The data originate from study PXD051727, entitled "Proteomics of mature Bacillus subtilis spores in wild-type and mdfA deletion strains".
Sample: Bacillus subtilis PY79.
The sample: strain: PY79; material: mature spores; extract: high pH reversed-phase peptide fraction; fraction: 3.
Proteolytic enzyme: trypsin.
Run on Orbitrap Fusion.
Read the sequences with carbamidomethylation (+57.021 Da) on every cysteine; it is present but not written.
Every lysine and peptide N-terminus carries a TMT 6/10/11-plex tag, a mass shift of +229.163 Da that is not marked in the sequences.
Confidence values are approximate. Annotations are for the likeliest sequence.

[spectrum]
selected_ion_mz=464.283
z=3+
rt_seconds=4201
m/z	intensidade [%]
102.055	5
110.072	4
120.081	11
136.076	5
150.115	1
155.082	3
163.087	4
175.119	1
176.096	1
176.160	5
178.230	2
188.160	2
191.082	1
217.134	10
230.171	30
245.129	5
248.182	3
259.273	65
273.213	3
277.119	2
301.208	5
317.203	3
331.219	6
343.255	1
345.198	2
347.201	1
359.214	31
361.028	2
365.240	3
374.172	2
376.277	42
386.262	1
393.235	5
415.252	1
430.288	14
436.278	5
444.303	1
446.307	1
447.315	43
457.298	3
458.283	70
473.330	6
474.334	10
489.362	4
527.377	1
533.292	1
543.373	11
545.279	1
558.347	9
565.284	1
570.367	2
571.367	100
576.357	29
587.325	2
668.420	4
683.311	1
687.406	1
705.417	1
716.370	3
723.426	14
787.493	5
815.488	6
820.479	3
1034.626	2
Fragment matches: immonium E at 102.055, immonium F at 120.081, internal PF-CO at 217.134, cleaved tag at 230.171, internal PF at 245.129, internal FE at 277.119, a1 at 331.219, b1 at 359.214, internal PFE at 374.172, y1 at 376.277, a2 at 430.288, y2 at 447.315, b2 at 458.283, a3 at 543.373, y3-H2O at 558.347, b3 at 571.367, y3 at 576.357, b4 at 668.420, y4-H2O at 705.417, y4 at 723.426, a5 at 787.493, b5 at 815.488, y5 at 820.479
Interpretation: EVLPFEAK [high, 99%]
Mods: only the fixed ones
Theoretical neutral mass: 1389.8273 Da
Matched intensity: 73%
Bond coverage: 7 of 7
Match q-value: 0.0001
Source protein: Alkyl hydroperoxide reductase C (ahpC, P80239)
Residues: 7-14
Taxon: Bacillus subtilis
Observed mass: 1389.827 Da
Residues the ladder does not order: none